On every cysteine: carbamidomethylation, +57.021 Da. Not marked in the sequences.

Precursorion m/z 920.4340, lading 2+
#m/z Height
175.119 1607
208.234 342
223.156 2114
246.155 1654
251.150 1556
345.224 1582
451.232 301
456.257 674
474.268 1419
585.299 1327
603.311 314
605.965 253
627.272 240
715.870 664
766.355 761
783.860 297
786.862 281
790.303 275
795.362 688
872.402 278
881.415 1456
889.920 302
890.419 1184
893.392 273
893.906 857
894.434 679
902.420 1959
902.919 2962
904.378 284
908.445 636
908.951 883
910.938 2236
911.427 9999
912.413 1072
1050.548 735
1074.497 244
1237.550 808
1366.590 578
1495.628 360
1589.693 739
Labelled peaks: y1 175.12, y2 246.16, y3 345.22, y4 474.27, y5 603.31, y8 1050.55, y13 1589.69, y13²⁺ 795.36, b2 251.15, b4 451.23, b7 790.30, b9 1074.50, b10 1237.55, b11 1366.59, b12 1495.63, y4-H2O 456.26, y5-H2O 585.30, y13-NH3²⁺ 786.86, a2 223.16, prec-H2O²⁺ 911.43
Candidates, best first:
- HIAEDSDRKYEEVAR, carrying a sodium ion in place of a proton (+21.982 Da) at an undetermined site | 90%
Measured neutral mass: 1838.853 Da

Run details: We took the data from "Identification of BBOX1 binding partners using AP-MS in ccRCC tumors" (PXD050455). The sample was obtained from Homo sapiens. Recorded for this sample: material: cell-derived xenograft tumor; extract: HA-agarose immunoprecipitate, tryptic digest. Enzyme: trypsin. MS/MS on Q Exactive HF, fragmentation by HCD.